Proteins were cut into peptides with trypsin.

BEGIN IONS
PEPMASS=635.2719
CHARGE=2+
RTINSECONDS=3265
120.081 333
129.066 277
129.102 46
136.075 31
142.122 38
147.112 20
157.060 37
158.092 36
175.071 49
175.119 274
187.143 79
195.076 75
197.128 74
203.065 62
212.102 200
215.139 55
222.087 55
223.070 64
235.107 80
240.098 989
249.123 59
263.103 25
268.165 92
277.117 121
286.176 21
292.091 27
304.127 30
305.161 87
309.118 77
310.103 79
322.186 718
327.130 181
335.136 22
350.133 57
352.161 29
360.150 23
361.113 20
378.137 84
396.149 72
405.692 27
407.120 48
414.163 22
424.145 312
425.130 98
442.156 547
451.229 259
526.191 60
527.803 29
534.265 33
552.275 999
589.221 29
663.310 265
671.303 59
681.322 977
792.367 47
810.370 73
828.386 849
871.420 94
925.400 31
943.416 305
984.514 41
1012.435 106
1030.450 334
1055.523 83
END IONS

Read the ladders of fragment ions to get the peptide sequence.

Precursor record: m/z 635.2719 | charge 2+ | neutral mass 1268.529 Da.

Here is the y series, read from the C-terminus and starting from water plus a proton (19.018):
y1 175.119: +156.101 = R
y2 322.186: +147.067 = F
y3 451.229: +129.043 = E
y4 552.275: +101.046 = T
y5 681.322: +129.047 = E
y6 828.386: +147.064 = F
y7 943.416: +115.030 = D
y8 1030.450: +87.034 = S
Whole peptide (MH+) minus the last y ion: 239.09 = a gap of unknown composition

b series, N-terminal end first, starting from the mass of a proton (1.007):
b(n) 240.098: +239.091 = a gap of unknown composition
b(n) 327.130: +87.032 = S
b(n) 442.156: +115.026 = D
b(n) 589.221: +147.065 = F

These singly charged ions give only part of the sequence: [gap 239.091]SDFETEFR.

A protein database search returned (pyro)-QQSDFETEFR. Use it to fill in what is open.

239.091: (pyro)-QQ, 239.091 by calculation
Its calculated mass is 1268.531 Da, and the precursor gives 1268.529.

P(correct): 99%
Annotation:
ion	m/z
imm(F)	120.081
y1-17	158.092
int. SD-28	175.071
y1	175.119
int. SD	203.065
a2	212.102
b2-18	222.087
b2-17	223.070
int. DF-28	235.107
b2	240.098
int. FE-28	249.123
int. DF	263.103
int. FE	277.117
y2-17	305.161
b3-18	309.118
b3-17	310.103
y2	322.186
b3	327.130
int. SDF	350.133
y6-18^2	405.692
a4	414.163
b4-18	424.145
b4-17	425.130
b4	442.156
y3	451.229
y4-18	534.265
y4	552.275
b5	589.221
y5-18	663.310
y5	681.322
y6-18	810.370
y6	828.386
y7-18	925.400
y7	943.416
y8-18	1012.435
y8	1030.450